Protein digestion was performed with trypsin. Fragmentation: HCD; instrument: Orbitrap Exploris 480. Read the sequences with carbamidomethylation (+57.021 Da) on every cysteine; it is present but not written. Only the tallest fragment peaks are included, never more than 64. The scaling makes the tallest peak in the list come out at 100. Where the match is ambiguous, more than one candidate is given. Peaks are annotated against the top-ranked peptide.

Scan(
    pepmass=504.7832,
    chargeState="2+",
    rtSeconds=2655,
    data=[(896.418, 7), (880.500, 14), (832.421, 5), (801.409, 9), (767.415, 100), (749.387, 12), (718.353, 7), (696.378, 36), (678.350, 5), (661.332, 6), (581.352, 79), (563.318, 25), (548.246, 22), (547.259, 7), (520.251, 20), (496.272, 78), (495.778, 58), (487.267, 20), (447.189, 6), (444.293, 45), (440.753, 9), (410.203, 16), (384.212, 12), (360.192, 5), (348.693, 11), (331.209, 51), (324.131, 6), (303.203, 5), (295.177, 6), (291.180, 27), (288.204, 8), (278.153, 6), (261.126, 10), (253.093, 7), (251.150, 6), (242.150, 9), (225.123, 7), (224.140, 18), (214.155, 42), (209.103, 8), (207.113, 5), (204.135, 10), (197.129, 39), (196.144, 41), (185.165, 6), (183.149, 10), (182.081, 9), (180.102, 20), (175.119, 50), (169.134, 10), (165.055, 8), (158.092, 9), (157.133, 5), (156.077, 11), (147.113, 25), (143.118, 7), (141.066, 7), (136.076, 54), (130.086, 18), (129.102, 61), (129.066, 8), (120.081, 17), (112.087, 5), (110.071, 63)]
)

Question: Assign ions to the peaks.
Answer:
y1: 175.119
y3: 331.209
y4: 444.293
y5: 581.352
y5^2+: 291.180
y6: 696.378
y6^2+: 348.693
y7: 767.415
y7^2+: 384.212
y8: 880.500
y8^2+: 440.753
b2: 242.150
b6: 678.350
y1-NH3: 158.092
b2-H2O: 224.140
b2-NH3: 225.123
b3-H2O: 295.177
b4-H2O: 410.203
b5-H2O: 547.259
b5-NH3: 548.246
b6-NH3: 661.332
b7-NH3: 718.353
a2: 214.155
parent-H2O^2+: 495.778
parent-NH3^2+: 496.272
internal-HL: 251.150
internal-DH: 253.093
internal-ADH: 324.131
immonium H: 110.071
immonium R-NH3: 112.087

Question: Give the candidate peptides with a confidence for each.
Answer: QLADHLGVR
How sure: 99%
Likely interfering peptide: IM[Oxidation]ADPYVGK (2+), giving y1 147.113, y2 204.135, b2 261.126, y3 303.203, b4 447.189, y5 563.318, y7 749.387, y8 896.418